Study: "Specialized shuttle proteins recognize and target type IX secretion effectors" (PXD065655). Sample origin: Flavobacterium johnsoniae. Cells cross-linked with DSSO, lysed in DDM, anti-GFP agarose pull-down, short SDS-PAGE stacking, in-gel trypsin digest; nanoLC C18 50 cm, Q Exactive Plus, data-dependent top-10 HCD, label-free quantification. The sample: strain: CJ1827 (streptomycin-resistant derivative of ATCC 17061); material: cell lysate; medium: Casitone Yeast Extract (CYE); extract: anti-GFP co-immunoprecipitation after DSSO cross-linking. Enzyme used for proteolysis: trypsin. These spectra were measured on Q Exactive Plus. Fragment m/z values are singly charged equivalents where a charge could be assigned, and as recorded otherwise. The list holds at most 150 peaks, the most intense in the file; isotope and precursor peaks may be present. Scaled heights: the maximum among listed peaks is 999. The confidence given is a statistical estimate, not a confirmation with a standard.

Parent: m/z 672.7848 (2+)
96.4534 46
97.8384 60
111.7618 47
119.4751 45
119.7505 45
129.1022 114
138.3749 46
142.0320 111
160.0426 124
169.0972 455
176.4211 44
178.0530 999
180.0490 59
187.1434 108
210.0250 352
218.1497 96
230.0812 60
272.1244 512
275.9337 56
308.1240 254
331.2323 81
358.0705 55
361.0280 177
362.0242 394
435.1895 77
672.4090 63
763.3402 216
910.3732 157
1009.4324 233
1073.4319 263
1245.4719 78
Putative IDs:
#1 VD[Carbamidomethyl]YM[Oxidation]SDDDLAK (confidence 65%)
#2 [Carbamidomethyl]-VDYM[Oxidation]SDDDLAK (confidence 25%)
Precursor neutral mass: 1343.555 Da
Peak annotations, assuming the first: 218.15 [y2+] | 331.23 [y3+] | 763.34 [y7+] | 910.37 [y8+] | 1073.43 [y9+] | 1245.47 [y10+] | 272.12 [b2+] | 435.19 [b3+] | 129.10 [y1-H2O+]